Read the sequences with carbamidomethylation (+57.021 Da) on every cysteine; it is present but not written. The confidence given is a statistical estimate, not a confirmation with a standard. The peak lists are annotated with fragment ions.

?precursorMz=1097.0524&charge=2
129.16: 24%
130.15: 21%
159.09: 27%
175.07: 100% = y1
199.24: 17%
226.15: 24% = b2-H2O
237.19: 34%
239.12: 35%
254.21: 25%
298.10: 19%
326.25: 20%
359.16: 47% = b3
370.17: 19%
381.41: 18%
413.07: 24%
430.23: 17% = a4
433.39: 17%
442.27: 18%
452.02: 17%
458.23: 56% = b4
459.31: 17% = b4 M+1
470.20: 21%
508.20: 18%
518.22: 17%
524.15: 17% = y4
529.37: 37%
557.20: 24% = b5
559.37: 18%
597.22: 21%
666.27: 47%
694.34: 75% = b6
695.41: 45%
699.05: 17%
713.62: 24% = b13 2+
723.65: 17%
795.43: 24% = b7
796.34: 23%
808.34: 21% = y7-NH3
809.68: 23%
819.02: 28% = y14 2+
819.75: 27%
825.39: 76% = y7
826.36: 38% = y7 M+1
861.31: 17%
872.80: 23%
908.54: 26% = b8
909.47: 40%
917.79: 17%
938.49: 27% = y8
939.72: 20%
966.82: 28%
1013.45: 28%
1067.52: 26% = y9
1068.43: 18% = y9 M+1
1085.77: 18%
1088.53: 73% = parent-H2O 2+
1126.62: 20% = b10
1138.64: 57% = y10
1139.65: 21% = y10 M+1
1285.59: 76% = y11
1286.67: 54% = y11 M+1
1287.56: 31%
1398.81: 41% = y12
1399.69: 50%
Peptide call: DKDVVHTLFAEIGPFYADR
Probability correct: 99%
Also possible: none
Modified residues: none
Chemical formula: C101H149N25O30
Calculated mass: 2192.0902 Da
Backbone bonds with an ion: 13 of 18
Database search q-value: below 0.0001
Neutral mass: 2192.090 Da

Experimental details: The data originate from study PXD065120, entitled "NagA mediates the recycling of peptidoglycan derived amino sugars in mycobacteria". Derived from Mycolicibacterium smegmatis. Recorded for this sample: material: whole cells; medium: Middlebrook 7H9; time: mid-exponential phase (OD600 0.8); genotype: nagA deletion mutant. Proteolytic enzyme: trypsin. Mass spectrometer used: Orbitrap Fusion. The fragment scans are low resolution (about ±0.5 m/z).